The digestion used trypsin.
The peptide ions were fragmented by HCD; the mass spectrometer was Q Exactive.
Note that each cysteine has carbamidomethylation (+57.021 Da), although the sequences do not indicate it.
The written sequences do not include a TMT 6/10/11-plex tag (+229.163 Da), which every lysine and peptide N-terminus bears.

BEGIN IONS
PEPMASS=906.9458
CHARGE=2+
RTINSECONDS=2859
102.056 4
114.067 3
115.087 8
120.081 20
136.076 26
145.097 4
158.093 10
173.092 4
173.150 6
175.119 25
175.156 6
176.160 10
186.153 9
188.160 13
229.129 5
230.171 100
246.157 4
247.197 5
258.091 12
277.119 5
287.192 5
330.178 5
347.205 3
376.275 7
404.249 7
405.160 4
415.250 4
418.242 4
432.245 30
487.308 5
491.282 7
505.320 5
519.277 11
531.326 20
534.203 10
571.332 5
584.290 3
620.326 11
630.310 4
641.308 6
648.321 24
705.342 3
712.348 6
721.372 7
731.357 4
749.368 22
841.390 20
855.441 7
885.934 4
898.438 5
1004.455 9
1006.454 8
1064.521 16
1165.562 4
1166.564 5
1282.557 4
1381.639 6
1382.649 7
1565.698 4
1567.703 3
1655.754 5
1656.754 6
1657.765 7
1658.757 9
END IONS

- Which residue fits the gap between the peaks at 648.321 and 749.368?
  The residue matching the gap of 101.047 is threonine (T), residue mass 101.048.

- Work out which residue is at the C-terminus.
  R (arginine).

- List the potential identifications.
  W[+15.9949]SETPCFEIATAR
Chance of being right: 90%

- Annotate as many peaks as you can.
  102.056,E immonium
120.081,F immonium
145.097,internal AT-CO
158.093,y1-NH3
173.092,internal AT
175.119,y1
229.129,y2-NH3
230.171,tag ion
246.157,y2
258.091,internal PC
277.119,internal FE
330.178,y3-NH3
347.205,y3
404.249,a1
405.160,internal PCF
418.242,y4
432.245,b1
491.282,a2
519.277,b2
531.326,y5
534.203,internal PCFE
620.326,a3
630.310,b3-H2O
648.321,b3
721.372,a4
731.357,b4-H2O
749.368,b4
898.438,parent-NH3^2
1006.454,b6
1064.521,y9
1165.562,y10
1166.564,y10+i
1282.557,b8
1381.639,y12
1382.649,y12+i

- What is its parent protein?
  Nebulin (Neb, A0A571BF58), residues 284 to 296 (not unique: other genes encoding it, 1).